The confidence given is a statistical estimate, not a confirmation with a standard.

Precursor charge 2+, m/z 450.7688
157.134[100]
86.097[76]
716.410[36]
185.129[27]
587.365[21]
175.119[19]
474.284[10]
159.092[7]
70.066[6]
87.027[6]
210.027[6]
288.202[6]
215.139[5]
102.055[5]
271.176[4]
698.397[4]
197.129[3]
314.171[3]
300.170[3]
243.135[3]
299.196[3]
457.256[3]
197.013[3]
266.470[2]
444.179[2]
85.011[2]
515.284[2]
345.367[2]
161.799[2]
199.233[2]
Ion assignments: 175.12 [y1 +R], 288.20 [y2 +L], 474.28 [y3 +W], 587.37 [y4 +L], 716.41 [y5 +E], 185.13 [b2 +AI], 314.17 [b3 +E], 271.18 [y2-17], 457.26 [y3-17], 698.40 [y5-18], 157.13 [a2], 215.14 [IE-28 internal], 243.14 [IE internal], 300.17 [LW internal], 86.10 [immonium L/I], 102.06 [immonium E], 159.09 [immonium W]
Candidate: AIELWLR
Probability correct: 99%
Mods: none; Elemental formula: C43H69N11O10; Error: +0.2 ppm; Matched intensity: 89%; Protein's organism: Leishmania tarentolae; Observed mass: 899.523 Da

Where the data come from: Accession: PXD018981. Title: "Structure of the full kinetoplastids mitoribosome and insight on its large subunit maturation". The study's record names Leishmania tarentolae and Trypanosoma cruzi cruzi. Protease: trypsin. Which instrument? Q Exactive.